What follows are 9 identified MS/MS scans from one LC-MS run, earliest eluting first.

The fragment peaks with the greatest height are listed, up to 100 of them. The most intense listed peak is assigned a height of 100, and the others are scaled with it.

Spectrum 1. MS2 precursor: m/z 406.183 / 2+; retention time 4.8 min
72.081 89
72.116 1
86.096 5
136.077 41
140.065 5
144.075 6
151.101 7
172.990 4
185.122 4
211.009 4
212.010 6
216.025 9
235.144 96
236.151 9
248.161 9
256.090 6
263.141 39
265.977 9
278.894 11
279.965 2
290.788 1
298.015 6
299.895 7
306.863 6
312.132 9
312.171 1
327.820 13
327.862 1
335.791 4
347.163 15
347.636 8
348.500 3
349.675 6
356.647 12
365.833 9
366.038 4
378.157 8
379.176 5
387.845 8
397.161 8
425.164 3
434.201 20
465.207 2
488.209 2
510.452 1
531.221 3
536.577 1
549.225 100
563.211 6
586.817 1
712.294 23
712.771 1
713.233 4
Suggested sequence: VYDSGDR, good
Modifications: none
Molecular formula: C33H50N10O14
Bonds covered: 4 of 6
Identified fragments:
* 549.225 = y5
* 235.144 = a2
* 72.081 = Imm-V
* 136.077 = Imm-Y
* 263.141 = b2
* 712.294 = y6
* 434.201 = y4
* 347.163 = y3
* 356.647 = y6^2
* 531.221 = y5-H2O
* 465.207 = b4

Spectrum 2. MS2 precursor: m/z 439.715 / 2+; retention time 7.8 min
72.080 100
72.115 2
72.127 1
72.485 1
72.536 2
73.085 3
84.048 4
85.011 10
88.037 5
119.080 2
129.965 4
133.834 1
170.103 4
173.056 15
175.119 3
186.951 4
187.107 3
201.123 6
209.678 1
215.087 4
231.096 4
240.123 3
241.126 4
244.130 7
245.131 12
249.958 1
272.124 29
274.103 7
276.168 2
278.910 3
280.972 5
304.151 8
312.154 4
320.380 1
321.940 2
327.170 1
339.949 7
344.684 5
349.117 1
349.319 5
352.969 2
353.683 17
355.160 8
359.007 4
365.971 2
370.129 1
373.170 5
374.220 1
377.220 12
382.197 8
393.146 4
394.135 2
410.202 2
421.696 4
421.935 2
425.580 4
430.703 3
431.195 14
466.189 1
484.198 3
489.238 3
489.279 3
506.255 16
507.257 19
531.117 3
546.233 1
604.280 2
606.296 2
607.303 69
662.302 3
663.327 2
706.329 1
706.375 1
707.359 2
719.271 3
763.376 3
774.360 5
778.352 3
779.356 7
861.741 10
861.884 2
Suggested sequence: DGVTETTR, firm
Modifications: none
Molecular formula: C34H59N11O16
Bonds covered: 7 of 7
Identified fragments:
* 72.080 = Imm-V
* 607.303 = y5
* 272.124 = b3
* 353.683 = y6^2
* 506.255 = y4
* 173.056 = b2
* 431.195 = prec-NH3^2
* 377.220 = y3
* 355.160 = b4-H2O
* 304.151 = y5^2
* 382.197 = y7^2
* 244.130 = a3
* 201.123 = int. VT
* 373.170 = b4
* 344.684 = y6-H2O^2
* 231.096 = int. TE
* 175.119 = y1
* 489.238 = y4-NH3
* 430.703 = prec-H2O^2
* 484.198 = b5-H2O
* 276.168 = y2
* 706.375 = y6

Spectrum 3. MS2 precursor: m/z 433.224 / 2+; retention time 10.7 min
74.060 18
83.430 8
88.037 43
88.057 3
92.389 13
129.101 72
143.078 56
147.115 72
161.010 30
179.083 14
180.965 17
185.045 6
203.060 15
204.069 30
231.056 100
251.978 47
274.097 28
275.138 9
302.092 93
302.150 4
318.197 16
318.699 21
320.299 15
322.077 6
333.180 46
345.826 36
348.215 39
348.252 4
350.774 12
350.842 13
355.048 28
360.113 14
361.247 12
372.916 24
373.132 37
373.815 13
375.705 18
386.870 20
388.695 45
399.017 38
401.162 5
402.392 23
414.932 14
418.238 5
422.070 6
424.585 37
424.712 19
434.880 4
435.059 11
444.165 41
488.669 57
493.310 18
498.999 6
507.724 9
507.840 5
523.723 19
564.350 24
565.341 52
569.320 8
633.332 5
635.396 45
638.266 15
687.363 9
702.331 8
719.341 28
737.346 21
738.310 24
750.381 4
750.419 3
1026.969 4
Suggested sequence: DDAAAFKK, firm
Modifications: none
Molecular formula: C38H60N10O13
Bonds covered: 6 of 7
Identified fragments:
* 302.092 = b3
* 129.101 = y1-H2O
* 147.115 = y1
* 635.396 = y6
* 444.165 = b5
* 373.132 = b4
* 719.341 = b7
* 564.350 = y5
* 424.712 = prec-NH3^2
* 493.310 = y4
* 375.705 = y7^2
* 318.197 = y6^2
* 750.419 = y7

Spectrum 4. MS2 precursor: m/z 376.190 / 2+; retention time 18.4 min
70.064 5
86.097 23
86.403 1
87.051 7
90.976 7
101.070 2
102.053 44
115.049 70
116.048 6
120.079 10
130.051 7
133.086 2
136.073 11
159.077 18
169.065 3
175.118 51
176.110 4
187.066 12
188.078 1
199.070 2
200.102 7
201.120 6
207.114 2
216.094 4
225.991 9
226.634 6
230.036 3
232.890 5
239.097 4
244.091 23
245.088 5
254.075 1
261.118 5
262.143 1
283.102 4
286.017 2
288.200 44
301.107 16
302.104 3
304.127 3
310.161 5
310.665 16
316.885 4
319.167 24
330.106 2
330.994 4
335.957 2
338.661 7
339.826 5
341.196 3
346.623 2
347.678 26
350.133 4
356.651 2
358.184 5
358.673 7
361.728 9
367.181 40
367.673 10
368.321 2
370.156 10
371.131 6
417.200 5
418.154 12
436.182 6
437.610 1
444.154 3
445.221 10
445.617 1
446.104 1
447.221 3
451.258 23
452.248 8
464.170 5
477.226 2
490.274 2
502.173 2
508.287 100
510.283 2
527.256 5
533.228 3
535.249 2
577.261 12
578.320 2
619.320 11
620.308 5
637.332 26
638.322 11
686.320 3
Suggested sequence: GGEGYLR, firm
Modifications: none
Molecular formula: C32H50N10O11
Bonds covered: 6 of 6
Identified fragments:
* 508.287 = y4
* 115.049 = b2
* 175.118 = y1
* 102.053 = Imm-E
* 288.200 = y2
* 367.181 = prec-H2O^2
* 347.678 = y6^2
* 637.332 = y5
* 319.167 = y5^2
* 244.091 = b3
* 451.258 = y3
* 86.097 = Imm-L/I
* 301.107 = b4
* 577.261 = b6
* 136.073 = Imm-Y
* 619.320 = y5-H2O
* 367.673 = prec-NH3^2
* 436.182 = a5
* 464.170 = b5
* 310.161 = y5-H2O^2
* 620.308 = y5-NH3
* 216.094 = a3
* 283.102 = b4-H2O
* 350.133 = int. EGY
* 490.274 = y4-H2O

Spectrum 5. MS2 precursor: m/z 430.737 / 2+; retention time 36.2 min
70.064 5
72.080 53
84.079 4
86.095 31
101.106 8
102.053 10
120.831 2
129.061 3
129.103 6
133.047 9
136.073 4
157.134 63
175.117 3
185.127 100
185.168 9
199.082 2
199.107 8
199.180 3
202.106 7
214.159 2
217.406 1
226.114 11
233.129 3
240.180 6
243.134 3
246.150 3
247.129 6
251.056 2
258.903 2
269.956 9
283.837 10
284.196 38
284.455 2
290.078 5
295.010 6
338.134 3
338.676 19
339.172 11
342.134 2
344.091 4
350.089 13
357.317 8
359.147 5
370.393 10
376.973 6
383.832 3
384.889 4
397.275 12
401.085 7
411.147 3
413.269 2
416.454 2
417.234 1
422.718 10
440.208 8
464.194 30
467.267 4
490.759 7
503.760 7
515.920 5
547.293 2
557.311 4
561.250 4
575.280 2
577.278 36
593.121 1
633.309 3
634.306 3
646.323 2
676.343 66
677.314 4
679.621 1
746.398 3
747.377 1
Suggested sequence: ALVLC(cam)ER, good
Modifications: carbamidomethylation on C5
Molecular formula: C36H65N11O11S
Bonds covered: 5 of 6
Identified fragments:
* 185.127 = b2
* 676.343 = y5
* 157.134 = a2
* 72.080 = Imm-V
* 284.196 = b3
* 577.278 = y4
* 86.095 = Imm-L/I
* 464.194 = y3
* 338.676 = y5^2
* 397.275 = b4
* 290.078 = int. C(cam)E
* 557.311 = b5
* 175.117 = y1

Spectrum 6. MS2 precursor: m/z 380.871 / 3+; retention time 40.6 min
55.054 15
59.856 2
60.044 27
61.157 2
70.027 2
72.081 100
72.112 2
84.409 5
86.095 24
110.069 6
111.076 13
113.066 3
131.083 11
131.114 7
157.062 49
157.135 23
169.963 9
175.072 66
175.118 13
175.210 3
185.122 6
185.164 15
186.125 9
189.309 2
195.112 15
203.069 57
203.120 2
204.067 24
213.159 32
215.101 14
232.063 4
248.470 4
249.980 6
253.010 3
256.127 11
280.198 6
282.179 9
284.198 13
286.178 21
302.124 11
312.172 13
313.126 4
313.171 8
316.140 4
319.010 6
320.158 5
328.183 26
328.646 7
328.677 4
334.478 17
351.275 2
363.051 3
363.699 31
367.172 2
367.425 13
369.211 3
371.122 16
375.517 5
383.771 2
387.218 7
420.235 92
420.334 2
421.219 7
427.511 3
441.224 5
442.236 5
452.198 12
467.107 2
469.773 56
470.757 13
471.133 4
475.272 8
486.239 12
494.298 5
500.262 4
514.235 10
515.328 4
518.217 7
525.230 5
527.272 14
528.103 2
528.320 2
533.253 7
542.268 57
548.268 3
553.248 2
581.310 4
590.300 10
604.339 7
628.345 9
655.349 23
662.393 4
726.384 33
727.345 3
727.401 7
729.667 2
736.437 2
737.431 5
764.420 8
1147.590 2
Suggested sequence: SDVLAITEHR, firm
Modifications: none
Molecular formula: C48H81N15O17
Bonds covered: 7 of 9
Identified fragments:
* 72.081 = Imm-V
* 420.235 = y7^2
* 175.072 = a2
* 542.268 = y4
* 203.069 = b2
* 469.773 = y8^2
* 726.384 = y6
* 213.159 = int. VL
* 363.699 = y6^2
* 60.044 = a1
* 328.183 = y5^2
* 86.095 = Imm-L/I
* 655.349 = y5
* 286.178 = int. AIT
* 185.164 = int. VL-CO
* 215.101 = int. DV
* 175.118 = y1
* 284.198 = int. VLA
* 110.069 = Imm-H
* 441.224 = y3

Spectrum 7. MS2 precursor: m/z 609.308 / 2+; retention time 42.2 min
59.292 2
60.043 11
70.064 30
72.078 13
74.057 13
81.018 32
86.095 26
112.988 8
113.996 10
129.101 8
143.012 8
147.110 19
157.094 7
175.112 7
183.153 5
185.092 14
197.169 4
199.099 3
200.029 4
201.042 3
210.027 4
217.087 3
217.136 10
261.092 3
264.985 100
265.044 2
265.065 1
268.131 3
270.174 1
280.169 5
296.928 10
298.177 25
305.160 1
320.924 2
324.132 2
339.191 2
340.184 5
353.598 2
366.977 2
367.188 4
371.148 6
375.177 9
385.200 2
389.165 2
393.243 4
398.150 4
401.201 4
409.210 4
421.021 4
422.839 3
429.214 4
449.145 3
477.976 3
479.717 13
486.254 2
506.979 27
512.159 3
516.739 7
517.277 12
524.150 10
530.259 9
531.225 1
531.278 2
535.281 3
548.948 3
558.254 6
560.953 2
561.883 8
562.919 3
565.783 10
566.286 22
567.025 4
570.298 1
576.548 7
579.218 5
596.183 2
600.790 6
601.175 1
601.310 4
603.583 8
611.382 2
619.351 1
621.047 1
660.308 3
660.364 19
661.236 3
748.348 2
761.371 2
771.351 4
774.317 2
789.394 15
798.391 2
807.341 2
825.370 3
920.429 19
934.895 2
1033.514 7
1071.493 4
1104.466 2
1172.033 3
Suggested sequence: SPLMEPTSVEK, firm
Modifications: none
Molecular formula: C52H88N12O19S
Bonds covered: 6 of 10
Identified fragments:
* 70.064 = Imm-P
* 86.095 = Imm-L/I
* 298.177 = b3
* 147.110 = y1
* 920.429 = y8
* 789.394 = y7
* 185.092 = b2
* 72.078 = Imm-V
* 60.043 = a1
* 565.783 = y10^2
* 530.259 = a5
* 129.101 = y1-H2O
* 157.094 = a2
* 1033.514 = y9
* 558.254 = b5
* 600.790 = prec-NH3^2
* 429.214 = b4
* 1071.493 = b10
* 825.370 = b8-H2O
* 270.174 = a3

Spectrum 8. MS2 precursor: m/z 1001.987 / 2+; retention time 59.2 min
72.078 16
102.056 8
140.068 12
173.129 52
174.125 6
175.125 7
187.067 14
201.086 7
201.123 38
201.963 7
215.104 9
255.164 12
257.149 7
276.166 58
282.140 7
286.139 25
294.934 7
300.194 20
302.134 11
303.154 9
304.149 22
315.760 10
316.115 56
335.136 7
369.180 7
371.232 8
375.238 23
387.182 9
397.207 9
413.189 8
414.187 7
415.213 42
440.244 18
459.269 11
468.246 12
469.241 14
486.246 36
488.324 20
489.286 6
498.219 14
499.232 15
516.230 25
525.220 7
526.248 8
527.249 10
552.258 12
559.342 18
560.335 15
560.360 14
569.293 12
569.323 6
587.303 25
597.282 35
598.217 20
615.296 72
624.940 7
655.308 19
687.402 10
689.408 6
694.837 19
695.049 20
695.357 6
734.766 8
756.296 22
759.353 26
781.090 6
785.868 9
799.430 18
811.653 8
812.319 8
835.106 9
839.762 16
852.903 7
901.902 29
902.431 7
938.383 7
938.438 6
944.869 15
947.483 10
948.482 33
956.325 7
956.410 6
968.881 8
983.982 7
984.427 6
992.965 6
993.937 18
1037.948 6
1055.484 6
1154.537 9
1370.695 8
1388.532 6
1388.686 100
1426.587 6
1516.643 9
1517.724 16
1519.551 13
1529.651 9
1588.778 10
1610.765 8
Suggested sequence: TVVDAEPDEVC(cam)TQALVTR, firm
Modifications: carbamidomethylation on C11
Molecular formula: C83H139N23O32S
Bonds covered: 11 of 17
Identified fragments:
* 1388.686 = y12
* 615.296 = b6
* 276.166 = y2
* 316.115 = int. DAE
* 173.129 = a2
* 415.213 = b4
* 201.123 = b2
* 597.282 = b6-H2O
* 948.482 = y8
* 759.353 = y13^2
* 286.139 = int. VDA
* 587.303 = a6
* 375.238 = y3
* 300.194 = b3
* 488.324 = y4
* 694.837 = y12^2
* 72.078 = Imm-V
* 1517.724 = y13
* 468.246 = b5-H2O
* 687.402 = y6
* 1588.778 = y14
* 397.207 = b4-H2O
* 785.868 = y14-H2O^2
* 215.104 = int. VD
* 102.056 = Imm-E
* 1610.765 = b15-H2O
* 1370.695 = y12-H2O
* 201.086 = int. AE
* 956.410 = b9
* 1055.484 = b10
* 1426.587 = b13-H2O

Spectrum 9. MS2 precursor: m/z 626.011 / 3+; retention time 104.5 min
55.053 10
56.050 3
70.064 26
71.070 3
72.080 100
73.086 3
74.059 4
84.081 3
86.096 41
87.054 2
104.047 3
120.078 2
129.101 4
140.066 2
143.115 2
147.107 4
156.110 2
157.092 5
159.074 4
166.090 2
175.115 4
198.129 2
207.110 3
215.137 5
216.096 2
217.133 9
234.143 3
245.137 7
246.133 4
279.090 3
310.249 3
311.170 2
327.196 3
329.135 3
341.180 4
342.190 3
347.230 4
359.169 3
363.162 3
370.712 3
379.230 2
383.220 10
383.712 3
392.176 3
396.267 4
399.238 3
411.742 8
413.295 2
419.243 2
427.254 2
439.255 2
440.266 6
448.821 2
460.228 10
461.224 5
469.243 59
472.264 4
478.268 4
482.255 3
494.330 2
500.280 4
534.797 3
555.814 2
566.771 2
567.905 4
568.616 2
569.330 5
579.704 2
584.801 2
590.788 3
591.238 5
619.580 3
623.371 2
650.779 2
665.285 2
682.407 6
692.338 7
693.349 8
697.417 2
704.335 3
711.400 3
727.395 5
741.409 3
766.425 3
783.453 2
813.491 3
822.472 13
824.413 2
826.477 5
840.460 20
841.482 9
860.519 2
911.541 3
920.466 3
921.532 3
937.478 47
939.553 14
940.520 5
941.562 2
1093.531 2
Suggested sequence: LGIGVELTGVPFNTMLSK, firm
Modifications: none
Molecular formula: C85H142N20O25S
Bonds covered: 9 of 17
Identified fragments:
* 72.080 = Imm-V
* 469.243 = y8^2
* 937.478 = y8
* 86.096 = Imm-L/I
* 70.064 = Imm-P
* 939.553 = b10
* 822.472 = b9-H2O
* 693.349 = y6
* 682.407 = b7
* 215.137 = int. LT
* 569.330 = b6
* 159.074 = int. TG
* 74.059 = y1^2
* 478.268 = y4
* 347.230 = y3
* 129.101 = y1-H2O
* 234.143 = y2
* 359.169 = int. PFN
* 363.162 = int. FNT
* 921.532 = b10-H2O
* 84.081 = Imm-K-NH3
* 920.466 = y8-NH3
* 120.078 = Imm-F
* 87.054 = Imm-N
* 783.453 = b8
* 216.096 = int. NT
* 143.115 = a2

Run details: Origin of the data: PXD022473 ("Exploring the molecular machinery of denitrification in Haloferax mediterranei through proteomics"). The biological material was derived from Haloferax mediterranei ATCC 33500. The sample: strain: R-4 (ATCC 33500); material: membrane fraction (detergent micelles); genotype: wild type; treatment: anaerobic with 50 mM nitrate (denitrifying); time: 6 days anaerobic incubation; medium: 20% salt water with 0.5% yeast extract; extract: Triton X-100 solubilised membrane proteins; method: reversed-phase peptide LC, positive ESI QTOF, Auto MS/MS. Proteolysis was carried out with trypsin. Fragmentation type: CID.